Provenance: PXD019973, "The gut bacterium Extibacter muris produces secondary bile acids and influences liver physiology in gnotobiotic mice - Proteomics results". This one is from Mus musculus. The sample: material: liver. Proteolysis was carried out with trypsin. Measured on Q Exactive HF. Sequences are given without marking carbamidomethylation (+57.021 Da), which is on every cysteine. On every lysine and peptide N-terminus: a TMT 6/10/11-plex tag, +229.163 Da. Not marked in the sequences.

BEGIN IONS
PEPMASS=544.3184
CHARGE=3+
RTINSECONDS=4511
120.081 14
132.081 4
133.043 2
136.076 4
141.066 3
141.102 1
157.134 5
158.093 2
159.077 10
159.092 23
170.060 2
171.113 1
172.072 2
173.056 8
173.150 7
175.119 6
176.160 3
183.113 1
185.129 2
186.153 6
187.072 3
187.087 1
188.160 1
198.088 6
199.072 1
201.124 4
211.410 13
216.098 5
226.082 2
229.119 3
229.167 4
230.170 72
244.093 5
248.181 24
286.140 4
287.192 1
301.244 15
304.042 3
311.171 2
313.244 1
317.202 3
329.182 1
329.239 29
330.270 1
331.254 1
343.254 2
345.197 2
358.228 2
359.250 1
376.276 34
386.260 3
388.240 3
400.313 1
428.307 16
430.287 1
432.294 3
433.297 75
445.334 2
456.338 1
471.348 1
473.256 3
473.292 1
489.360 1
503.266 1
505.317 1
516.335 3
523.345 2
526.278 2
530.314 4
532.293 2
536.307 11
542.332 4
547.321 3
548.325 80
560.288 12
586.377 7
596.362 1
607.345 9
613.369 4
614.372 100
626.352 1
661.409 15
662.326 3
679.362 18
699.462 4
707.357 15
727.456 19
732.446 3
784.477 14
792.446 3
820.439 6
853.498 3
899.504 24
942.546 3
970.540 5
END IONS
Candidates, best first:
- VVDALGN[+0.9840]AIDGK	99%
Precursor error: -0.6 ppm | Share of listed intensity explained: 67% | Backbone bonds with an ion: 10 of 11 | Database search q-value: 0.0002 | Protein: ATP synthase F(1) complex subunit alpha, mitochondrial (Atp5f1a, Q03265) | Position in protein: 150-161 | Residues the ladder does not order: D3-A4
Assigned peaks: 157.134 = internal AL-28; 159.077 = internal DA-28; 171.113 = internal LG; 173.056 = internal GN[+0.9840]; 185.129 = internal AL; 187.072 = internal DA; 201.124 = internal ID-28; 229.119 = internal ID; 230.170 = whole tag; 244.093 = internal GN[+0.9840]A; 286.140 = internal VDA; 301.244 = a1; 329.239 = b1; 359.250 = y1-17; 376.276 = y1; 400.313 = a2; 428.307 = b2; 433.297 = y2; 530.314 = y3-18; 548.325 = y3; 586.377 = a4; 596.362 = b4-18; 614.372 = b4; 661.409 = y4; 699.462 = a5; 727.456 = b5; 732.446 = y5; 784.477 = b6; 899.504 = b7; 942.546 = a8; 970.540 = b8